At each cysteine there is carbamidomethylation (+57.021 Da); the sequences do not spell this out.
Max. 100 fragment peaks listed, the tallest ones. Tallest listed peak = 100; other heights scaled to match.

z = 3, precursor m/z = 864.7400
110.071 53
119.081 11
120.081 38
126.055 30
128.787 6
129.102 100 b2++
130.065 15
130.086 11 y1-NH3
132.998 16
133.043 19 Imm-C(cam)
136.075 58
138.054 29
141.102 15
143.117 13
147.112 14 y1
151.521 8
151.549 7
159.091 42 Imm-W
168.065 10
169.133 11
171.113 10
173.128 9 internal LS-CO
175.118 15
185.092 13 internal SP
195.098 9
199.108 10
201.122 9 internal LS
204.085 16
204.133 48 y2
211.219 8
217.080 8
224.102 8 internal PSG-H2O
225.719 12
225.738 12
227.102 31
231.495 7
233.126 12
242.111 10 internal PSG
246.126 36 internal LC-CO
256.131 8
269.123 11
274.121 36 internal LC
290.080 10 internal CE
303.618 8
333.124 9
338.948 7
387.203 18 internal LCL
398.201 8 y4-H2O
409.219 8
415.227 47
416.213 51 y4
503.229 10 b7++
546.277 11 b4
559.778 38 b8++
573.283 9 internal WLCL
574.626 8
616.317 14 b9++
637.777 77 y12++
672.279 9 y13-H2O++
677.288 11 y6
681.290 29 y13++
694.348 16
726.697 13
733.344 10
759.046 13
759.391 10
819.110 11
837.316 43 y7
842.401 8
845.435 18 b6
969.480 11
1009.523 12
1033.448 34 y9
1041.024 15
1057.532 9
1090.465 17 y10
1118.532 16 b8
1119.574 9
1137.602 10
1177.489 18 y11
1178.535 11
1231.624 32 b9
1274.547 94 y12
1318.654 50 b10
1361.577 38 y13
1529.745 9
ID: KKCEWLCLLSPSGPVCTCPN(+0.98)GK - 0.99
PTMs: deamidation on N20
Monoisotopic mass: 2591.2005 Da

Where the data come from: Taxonomy: Homo sapiens. Sample details: material: urine; clinical group: healthy; extract: protein fraction (ultrafiltration retentate, digested); fraction: fraction 7-9; method: LC-MS/MS, Q Exactive. These are HCD spectra.